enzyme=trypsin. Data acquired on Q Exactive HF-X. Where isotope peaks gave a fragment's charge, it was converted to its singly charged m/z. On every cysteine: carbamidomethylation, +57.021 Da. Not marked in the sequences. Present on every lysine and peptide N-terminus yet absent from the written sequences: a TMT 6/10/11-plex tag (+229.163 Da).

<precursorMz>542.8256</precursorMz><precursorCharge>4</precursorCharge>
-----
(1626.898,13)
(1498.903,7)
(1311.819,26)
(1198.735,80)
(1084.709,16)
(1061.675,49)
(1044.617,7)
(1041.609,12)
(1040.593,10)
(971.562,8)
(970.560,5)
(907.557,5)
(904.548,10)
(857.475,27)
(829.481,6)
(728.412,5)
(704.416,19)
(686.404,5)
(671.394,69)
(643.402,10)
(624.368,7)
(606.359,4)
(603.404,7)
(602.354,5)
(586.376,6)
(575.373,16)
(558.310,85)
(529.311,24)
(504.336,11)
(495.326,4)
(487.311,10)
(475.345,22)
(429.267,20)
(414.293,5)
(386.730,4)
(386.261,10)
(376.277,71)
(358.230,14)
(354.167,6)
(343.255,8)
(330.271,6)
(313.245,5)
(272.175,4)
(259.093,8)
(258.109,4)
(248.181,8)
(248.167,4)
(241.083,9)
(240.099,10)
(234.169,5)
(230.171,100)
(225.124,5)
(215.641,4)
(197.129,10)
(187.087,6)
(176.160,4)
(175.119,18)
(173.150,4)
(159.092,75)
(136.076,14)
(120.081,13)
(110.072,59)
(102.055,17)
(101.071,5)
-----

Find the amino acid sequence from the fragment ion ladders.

The 4+ precursor ion, m/z 542.8256, has neutral mass 2167.273 Da.

The y series goes from the C-terminus, and its starting value is water plus a proton (19.018):
y1 376.277: +357.259 = K(+229.16)
y2 504.336: +128.059 = Q
y3 575.373: +71.037 = A
y4 704.416: +129.043 = E
y5 1061.675: +357.259 = K(+229.16)
y6 1198.735: +137.060 = H
y7 1311.819: +113.084 = L/I
Remaining mass between the last y ion and MH+: 856.46 = a gap, not read here

b ladder as read from the N-terminus, with a proton (1.007) as the base:
b1 358.230: +357.223 = Q with the terminal +229.16
b2 429.267: +71.037 = A
b3 558.310: +129.043 = E
b4 671.394: +113.084 = L/I
b5 857.475: +186.081 = W
b6 970.560: +113.085 = L/I

We match the spectrum to QAEIWLHKEAQK, calculated mass 2167.272 Da. These steps cannot tell L from I.

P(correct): 0.99
Annotated peaks: 101.07 Q immonium; 102.06 E immonium; 110.07 H immonium; 159.09 W immonium; 230.17 whole tag; 358.23 b1; 376.28 y1; 429.27 b2; 487.31 y2-NH3; 495.33 int HK; 504.34 y2; 558.31 b3; 575.37 y3; 606.36 int HKE-H2O; 624.37 int HKE; 643.40 a4; 671.39 b4; 686.40 y4-H2O; 704.42 y4; 829.48 a5; 857.48 b5; 970.56 b6; 1061.68 y5; 1198.74 y6; 1311.82 y7